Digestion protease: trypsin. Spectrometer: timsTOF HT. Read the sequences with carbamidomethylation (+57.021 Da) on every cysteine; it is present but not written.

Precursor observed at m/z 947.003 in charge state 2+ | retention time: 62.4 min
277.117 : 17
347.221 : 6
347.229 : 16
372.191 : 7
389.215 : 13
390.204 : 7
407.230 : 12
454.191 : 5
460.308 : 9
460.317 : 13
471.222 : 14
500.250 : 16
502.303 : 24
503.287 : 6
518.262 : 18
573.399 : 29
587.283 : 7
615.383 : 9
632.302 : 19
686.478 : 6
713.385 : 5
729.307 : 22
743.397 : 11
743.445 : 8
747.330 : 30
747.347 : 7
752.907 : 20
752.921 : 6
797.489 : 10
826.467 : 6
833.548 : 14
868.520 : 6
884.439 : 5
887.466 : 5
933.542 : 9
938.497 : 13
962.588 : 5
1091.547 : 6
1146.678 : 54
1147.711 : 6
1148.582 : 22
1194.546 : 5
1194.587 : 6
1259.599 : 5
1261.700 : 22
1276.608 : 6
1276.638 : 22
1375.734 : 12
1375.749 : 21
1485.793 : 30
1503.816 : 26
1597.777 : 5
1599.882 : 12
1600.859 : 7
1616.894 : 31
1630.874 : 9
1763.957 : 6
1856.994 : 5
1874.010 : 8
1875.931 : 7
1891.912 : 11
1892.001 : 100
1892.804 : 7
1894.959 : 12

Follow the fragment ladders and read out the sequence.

Neutral mass 1891.991 Da (precursor m/z 947.003, 2+).

Take water plus a proton (19.018) as the start and read the y series from the C-terminus:
y? 347.229: +328.211 = a gap, not read here
y? 460.317: +113.088 = L/I
y? 573.399: +113.082 = L/I
y? 686.478: +113.079 = L/I
y? 833.548: +147.070 = F
y? 962.588: +129.040 = E
y? 1146.678: +184.090 = a gap, perhaps P + S
y? 1261.700: +115.022 = perhaps D
y? 1375.749: +114.049 = N
y? 1503.816: +128.067 = Q
y? 1616.894: +113.078 = L/I
y? 1763.957: +147.063 = F
Going from the last y ion to the whole peptide (MH+): 129.04 = E

b-ion series, N-terminus onward, starting at 1.007 (a proton):
b2 277.117: +276.110 = a gap, perhaps E + F
b3 390.204: +113.087 = L/I
b4 518.262: +128.058 = Q
b5 632.302: +114.040 = N
b6 747.330: +115.028 = perhaps D

Sequence with mass gaps: EFLQN[gap 115.028][gap 184.090]EFLLL[gap 328.211]. L = Leu or Ile.

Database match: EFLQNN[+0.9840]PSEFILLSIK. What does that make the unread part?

115.028: N[+0.9840], 115.027 by calculation
184.090: PS, 184.085 by calculation
328.211: SIK, 328.211 by calculation
Total: 1891.993 Da calculated, 1891.991 Da from the precursor.

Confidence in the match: 99%
Peak labels: 277.117: b2 | 347.229: y3 | 372.191: b3-H2O | 390.204: b3 | 460.317: y4 | 471.222: LQNN[+0.9840] internal | 500.250: b4-H2O | 503.287: EFIL internal | 518.262: b4 | 573.399: y5 | 632.302: b5 | 686.478: y6 | 729.307: b6-H2O | 743.397: y13-H2O++ | 747.330: b6 | 833.548: y7 | 938.497: precursor-NH3++ | 962.588: y8 | 1146.678: y10 | 1261.700: y11 | 1375.749: y12 | 1485.793: y13-H2O | 1503.816: y13 | 1599.882: y14-NH3 | 1616.894: y14 | 1763.957: y15